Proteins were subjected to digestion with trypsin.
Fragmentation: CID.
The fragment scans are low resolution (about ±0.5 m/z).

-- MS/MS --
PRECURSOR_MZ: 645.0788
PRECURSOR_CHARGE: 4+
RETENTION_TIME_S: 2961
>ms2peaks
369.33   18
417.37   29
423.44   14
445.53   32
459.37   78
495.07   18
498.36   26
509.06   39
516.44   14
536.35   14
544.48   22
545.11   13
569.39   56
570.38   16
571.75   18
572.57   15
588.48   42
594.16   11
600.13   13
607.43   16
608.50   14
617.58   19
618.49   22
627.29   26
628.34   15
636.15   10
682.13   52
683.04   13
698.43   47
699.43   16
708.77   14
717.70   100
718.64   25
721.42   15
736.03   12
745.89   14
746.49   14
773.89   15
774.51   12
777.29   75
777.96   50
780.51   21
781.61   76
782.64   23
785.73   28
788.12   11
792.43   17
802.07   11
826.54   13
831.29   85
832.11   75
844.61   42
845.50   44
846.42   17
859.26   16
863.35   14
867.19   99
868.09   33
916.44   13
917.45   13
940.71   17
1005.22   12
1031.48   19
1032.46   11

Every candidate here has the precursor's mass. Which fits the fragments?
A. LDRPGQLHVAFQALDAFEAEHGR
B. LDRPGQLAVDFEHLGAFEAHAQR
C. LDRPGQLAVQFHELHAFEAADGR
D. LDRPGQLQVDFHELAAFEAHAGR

Selected: A, LDRPGQLHVAFQALDAFEAEHGR.

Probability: 99%
Identified fragments:
369.33  y3
423.44  y7^2+
459.37  b8^2+
498.36  y4
509.06  b9^2+
516.44  y9^2+ or b14^3+
544.48  b10^2+
569.39  y5
570.38  y5 iso1
682.13  b12^2+
698.43  y6
699.43  y6 iso1
717.70  b13^2+
745.89  y13^2+
780.51  b7
781.61  y14^2+
831.29  y15^2+
845.50  y7
846.42  y7 iso1
867.19  b16^2+
916.44  y8
917.45  b8
940.71  b17^2+
1005.22  b18^2+
1031.48  y9
1032.46  y9 iso1